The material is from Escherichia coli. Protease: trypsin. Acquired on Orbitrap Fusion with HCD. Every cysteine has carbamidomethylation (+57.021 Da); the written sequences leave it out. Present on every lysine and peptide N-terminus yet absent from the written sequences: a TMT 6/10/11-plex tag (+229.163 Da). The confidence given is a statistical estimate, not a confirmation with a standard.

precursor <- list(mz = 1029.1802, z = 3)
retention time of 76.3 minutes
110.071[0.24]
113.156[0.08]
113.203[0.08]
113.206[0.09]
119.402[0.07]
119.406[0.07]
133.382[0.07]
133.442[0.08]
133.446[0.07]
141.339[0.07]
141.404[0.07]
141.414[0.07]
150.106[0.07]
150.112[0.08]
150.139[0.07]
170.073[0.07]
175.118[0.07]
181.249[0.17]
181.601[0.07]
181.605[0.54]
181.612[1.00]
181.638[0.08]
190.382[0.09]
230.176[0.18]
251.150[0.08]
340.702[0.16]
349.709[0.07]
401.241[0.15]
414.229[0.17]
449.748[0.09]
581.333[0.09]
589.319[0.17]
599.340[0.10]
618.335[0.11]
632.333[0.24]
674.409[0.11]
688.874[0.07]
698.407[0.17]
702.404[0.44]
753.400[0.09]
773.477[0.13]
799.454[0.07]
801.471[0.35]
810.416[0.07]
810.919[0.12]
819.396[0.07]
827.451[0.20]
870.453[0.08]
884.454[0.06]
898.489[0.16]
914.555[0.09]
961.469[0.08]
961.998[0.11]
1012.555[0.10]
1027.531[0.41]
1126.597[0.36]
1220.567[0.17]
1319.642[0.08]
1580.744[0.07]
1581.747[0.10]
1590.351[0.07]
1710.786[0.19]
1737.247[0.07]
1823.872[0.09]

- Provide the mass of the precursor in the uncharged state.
  Evaluating 3 × (m/z − 1.00728) gives 3084.519 Da.

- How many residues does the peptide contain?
  Its length is 30 residues.

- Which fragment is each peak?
  175.12 y1 +R, 819.40 y9, 961.47 y11 +AA, 1220.57 y14 +GMA, 1319.64 y15 +V, 1580.74 y18 +GGF, 401.24 b2 +GN, 599.34 b4 +PT, 698.41 b5 +V, 827.45 b6 +E, 898.49 b7 +A, 1027.53 b8 +E, 1126.60 b9 +V, 632.33 b10^2+ +H, 688.87 b11^2+ +L, 753.40 b12^2+ +E, 810.42 b14^2+ +GG, 962.00 b17^2+ +FVG, 581.33 b4-H2O, 799.45 a6, 110.07 imm(H), 810.92 b14^2+ isotope, 1581.75 y18 isotope

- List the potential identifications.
  GNPTVEAEVHLEGGFVGMAAAPSGASTGSR
Assignment confidence: 99%

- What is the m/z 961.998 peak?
  m/z 961.998 is due to b17^2+, that is, the first 17 residues (GNPTVEAEVHLEGGFVG), charge 2+.

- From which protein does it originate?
  Enolase (eno, P0A6Q1), residues 17 to 46.

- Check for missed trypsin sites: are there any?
  Zero.

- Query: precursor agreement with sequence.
  With a calculated m/z of 1029.1785, the error comes to +1.6 ppm.